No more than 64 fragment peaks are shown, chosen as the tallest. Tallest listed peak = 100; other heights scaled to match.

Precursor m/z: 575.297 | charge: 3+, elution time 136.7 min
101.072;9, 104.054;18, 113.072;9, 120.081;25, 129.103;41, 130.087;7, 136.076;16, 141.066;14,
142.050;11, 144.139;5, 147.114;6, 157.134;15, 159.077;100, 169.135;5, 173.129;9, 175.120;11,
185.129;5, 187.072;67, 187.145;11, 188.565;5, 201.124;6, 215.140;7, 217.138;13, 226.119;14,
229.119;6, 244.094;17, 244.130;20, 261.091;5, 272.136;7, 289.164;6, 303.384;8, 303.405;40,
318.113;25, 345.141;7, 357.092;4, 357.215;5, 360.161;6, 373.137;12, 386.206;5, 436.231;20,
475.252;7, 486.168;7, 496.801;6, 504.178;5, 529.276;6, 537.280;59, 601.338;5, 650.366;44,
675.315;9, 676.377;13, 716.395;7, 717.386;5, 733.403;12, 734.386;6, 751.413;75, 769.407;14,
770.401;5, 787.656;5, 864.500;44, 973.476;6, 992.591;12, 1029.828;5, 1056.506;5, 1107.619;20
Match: N(+0.98)AGEMIDKLTLTFNR (prob. 0.98)
Elemental formula: C74H122N20O25S
Calculated mass: 1722.8611 Da
Bonds covered: 13 of 14
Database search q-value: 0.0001
From protein: ATP synthase subunit gamma, mitochondrial (ATPsyngamma, O01666)
Protein positions: 262-276
Species: Drosophila melanogaster
Measured neutral mass: 1722.869 Da
Annotation:
| m/z | ion |
|---|---|
| 104.054 | imm. M |
| 120.081 | imm. F |
| 159.077 | a2 |
| 175.120 | y1 |
| 187.072 | b2 |
| 187.145 | internal LT-CO |
| 201.124 | internal ID-CO |
| 215.140 | internal LT |
| 229.119 | internal ID |
| 244.094 | b3 |
| 244.130 | internal DK |
| 261.091 | internal EM |
| 272.136 | y2-NH3 |
| 289.164 | y2 |
| 318.113 | internal GEM |
| 345.141 | a4 |
| 357.215 | internal IDK |
| 360.161 | internal MID |
| 373.137 | b4 |
| 436.231 | y3 |
| 486.168 | b5-H2O |
| 496.801 | y8²⁺ |
| 504.178 | b5 |
| 537.280 | y4 |
| 650.366 | y5 |
| 676.377 | y11²⁺ |
| 733.403 | y6-H2O |
| 734.386 | y6-NH3 |
| 751.413 | y6 |
| 769.407 | y13²⁺ |
| 864.500 | y7 |
| 973.476 | b9 |
| 992.591 | y8 |
| 1056.506 | b10-H2O |
| 1107.619 | y9 |

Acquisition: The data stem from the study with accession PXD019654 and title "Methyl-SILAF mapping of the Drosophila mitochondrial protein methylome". Source species: Drosophila melanogaster. For digestion, trypsin was used. These are HCD spectra.